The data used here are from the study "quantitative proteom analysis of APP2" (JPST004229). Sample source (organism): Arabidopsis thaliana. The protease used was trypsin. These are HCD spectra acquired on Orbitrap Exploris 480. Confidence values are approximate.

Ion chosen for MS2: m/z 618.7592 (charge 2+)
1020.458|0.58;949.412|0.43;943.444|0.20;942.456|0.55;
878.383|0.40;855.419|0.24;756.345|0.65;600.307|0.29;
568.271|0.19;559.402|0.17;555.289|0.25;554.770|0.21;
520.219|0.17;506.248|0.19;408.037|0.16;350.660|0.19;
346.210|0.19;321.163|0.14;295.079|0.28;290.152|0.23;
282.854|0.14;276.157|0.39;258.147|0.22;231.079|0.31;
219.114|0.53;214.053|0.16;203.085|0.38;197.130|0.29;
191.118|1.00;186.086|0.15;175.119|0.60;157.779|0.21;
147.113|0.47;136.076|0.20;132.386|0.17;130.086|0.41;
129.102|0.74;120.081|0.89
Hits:
1) M[Oxidation]M[Oxidation]SVSTYEEK: 0.99
Precursor error: -0.9 ppm
Share of listed intensity explained: 34%
Cleavages seen: 6 of 9
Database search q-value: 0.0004
Measured neutral mass: 1235.504 Da
Fragment matches:
* 129.10 = y1-H2O
* 756.35 = y6
* 942.46 = y8
* 147.11 = y1
* 130.09 = y1-NH3
* 276.16 = y2
* 295.08 = b2
* 855.42 = y7
* 258.15 = y2-H2O
* 136.08 = imm. Y
* 568.27 = y4